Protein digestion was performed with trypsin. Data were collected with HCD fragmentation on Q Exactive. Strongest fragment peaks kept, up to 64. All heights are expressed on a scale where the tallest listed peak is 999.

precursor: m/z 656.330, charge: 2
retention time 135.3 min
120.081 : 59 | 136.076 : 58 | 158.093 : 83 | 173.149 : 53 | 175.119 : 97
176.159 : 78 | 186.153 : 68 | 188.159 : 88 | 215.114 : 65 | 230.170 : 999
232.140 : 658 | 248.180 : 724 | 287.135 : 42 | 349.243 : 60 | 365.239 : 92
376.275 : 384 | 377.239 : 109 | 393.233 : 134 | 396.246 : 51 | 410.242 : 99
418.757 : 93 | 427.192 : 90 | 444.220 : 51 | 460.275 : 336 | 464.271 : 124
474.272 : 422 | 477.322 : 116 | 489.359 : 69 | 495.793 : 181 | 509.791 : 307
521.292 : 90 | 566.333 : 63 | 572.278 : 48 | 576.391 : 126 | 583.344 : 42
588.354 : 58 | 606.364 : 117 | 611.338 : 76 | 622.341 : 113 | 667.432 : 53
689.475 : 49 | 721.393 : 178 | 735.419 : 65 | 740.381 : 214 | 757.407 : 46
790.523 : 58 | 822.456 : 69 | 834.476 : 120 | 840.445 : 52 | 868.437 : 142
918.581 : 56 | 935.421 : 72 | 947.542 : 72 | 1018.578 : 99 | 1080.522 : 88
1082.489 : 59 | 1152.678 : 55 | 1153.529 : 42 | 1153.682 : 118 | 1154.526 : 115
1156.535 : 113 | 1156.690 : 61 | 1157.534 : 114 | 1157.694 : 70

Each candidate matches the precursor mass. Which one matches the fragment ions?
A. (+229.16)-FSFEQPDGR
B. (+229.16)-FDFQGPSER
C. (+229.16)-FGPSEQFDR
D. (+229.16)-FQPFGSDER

A fits best. The counts of b and y ions that match are 11 for A, 3 for B, 3 for C and 3 for D.

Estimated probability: 99%
Ions assigned: {"immonium F": 120.081, "y1-NH3": 158.093, "y1": 175.119, "y2-NH3": 215.114, "whole tag": 230.170, "y2": 232.140, "a1": 349.243, "b1": 377.239, "y4-NH3": 427.192, "y4": 444.220, "b2": 464.271, "y5": 572.278, "a3": 583.344, "b3": 611.338, "b4": 740.381, "a5": 840.445, "b5": 868.437, "y8": 935.421, "b7": 1080.522}
Probable co-eluting peptide: (+229.16)-YQTLSLK(+229.16), 2+, precursor 655.91. Ions: y1 376.275, y2 489.359, b2 521.292, y3 576.391, b3 622.341, y4 689.475, b4 735.419, y5 790.523, b5 822.456, y6 918.581